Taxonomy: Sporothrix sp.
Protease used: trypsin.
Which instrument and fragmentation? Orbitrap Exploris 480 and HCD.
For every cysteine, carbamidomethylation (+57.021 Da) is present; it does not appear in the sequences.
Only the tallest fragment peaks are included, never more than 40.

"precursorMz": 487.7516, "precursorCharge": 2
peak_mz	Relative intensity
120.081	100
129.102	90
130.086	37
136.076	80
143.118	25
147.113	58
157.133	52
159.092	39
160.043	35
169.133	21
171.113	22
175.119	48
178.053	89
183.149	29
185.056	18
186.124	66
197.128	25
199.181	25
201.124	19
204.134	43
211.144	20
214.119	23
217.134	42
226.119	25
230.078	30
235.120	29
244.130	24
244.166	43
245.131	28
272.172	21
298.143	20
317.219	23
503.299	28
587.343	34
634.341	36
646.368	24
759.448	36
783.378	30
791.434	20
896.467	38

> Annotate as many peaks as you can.
y1-H2O 129.10
y1-NH3 130.09
y1 147.11
imm W 159.09
y2-H2O 186.12
y2 204.13
b2 230.08
y3 317.22
y4 503.30

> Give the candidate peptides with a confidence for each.
DNLEWLGK
Match confidence: 0.99

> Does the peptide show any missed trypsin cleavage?
The peptide contains none.